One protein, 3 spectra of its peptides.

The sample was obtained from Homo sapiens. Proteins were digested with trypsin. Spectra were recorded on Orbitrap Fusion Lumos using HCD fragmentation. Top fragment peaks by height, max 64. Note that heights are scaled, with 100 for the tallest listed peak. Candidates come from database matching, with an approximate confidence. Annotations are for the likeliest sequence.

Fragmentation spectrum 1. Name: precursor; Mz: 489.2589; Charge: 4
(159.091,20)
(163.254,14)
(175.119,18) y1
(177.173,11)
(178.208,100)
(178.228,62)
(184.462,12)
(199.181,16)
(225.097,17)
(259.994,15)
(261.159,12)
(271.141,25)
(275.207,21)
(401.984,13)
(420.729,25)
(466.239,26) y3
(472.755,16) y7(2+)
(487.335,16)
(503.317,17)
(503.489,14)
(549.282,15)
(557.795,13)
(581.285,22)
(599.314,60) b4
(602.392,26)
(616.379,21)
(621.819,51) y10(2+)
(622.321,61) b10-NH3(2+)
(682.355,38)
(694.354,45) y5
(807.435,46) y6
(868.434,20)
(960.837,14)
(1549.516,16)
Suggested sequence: LK(+114.04)NEIPNSHILDQYR [almost certain]

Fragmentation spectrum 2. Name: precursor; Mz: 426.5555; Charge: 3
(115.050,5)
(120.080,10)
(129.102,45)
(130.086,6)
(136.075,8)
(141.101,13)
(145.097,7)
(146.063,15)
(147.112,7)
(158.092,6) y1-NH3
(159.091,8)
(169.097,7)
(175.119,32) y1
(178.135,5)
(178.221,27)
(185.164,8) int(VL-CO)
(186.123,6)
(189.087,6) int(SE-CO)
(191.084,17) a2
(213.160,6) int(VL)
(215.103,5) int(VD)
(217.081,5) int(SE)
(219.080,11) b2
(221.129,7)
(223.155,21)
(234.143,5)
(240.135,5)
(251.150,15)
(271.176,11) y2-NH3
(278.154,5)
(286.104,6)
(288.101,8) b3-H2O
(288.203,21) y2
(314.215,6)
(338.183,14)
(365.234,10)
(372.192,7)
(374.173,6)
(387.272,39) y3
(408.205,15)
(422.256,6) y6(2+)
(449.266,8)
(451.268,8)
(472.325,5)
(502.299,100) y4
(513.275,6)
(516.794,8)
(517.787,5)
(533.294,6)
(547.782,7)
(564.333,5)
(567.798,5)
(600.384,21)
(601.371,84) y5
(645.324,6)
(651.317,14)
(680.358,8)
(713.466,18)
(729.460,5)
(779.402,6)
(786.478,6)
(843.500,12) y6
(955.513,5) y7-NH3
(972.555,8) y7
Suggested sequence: MSSEK(+114.04)VDVLR [almost certain]

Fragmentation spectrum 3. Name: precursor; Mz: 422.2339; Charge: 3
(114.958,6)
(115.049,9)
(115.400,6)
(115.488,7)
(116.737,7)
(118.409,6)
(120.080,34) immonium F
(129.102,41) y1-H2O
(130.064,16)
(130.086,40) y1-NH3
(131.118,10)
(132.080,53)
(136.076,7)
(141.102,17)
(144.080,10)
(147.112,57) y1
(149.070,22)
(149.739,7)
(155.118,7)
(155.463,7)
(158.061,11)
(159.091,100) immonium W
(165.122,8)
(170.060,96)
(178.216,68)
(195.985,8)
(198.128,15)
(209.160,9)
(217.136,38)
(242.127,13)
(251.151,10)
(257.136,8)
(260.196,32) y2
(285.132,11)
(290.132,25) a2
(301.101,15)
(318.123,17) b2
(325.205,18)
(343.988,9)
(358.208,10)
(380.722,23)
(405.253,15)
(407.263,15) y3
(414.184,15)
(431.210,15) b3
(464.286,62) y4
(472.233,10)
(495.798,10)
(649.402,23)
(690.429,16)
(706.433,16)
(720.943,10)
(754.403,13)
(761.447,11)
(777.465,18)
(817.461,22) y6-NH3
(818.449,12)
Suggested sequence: WMLQK(+114.04)GFLK [almost certain]

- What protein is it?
  Cystathionine beta-synthase (CBS, P35520).

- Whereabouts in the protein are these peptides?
  MSSEKVDVLR (173-182), LKNEIPNSHILDQYR (210-224), WMLQKGFLK (390-398).

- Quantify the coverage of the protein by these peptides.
  Sequence coverage: 34/551 residues, 6%.